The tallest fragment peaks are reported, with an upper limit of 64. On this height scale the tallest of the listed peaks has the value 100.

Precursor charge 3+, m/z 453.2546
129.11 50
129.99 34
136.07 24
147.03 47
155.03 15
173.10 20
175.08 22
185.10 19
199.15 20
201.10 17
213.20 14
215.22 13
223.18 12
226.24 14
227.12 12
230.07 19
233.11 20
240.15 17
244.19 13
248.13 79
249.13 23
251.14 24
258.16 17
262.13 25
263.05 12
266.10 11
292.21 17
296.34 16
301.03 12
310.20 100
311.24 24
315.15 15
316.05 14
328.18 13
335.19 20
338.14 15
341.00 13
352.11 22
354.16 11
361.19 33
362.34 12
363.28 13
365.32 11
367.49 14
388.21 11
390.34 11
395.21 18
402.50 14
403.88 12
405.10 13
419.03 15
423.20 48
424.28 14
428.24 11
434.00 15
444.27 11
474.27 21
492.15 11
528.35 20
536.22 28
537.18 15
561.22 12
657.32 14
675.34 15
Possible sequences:
  ATHIIM(ox)NSLITK (prob. 99%)
Mods: oxidation on M6
Calculated mass: 1356.7435 Da
Error: -1.1 ppm
Backbone bonds with an ion: 10 of 11
Precursor neutral mass: 1356.742 Da
Stretches of unproven order: A1-T2
Ion assignments: 129.11 y1-H2O, 147.03 y1, 155.03 b2-H2O, 173.10 b2, 230.07 y2-H2O, 248.13 y2, 310.20 b3, 338.14 y6²⁺, 361.19 y3, 423.20 b4, 424.28 b4 isotope, 474.27 y4, 536.22 b5, 561.22 y5, 675.34 y6

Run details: Sampled organism(s): Rattus norvegicus. Sample details: strain: Sprague Dawley; material: ventral tegmental area tissue; extract: RIPA lysate, SDS-PAGE in-gel trypsin digest. MS instrument: Orbitrap Fusion Lumos. Fragment tolerance: 0.5 m/z.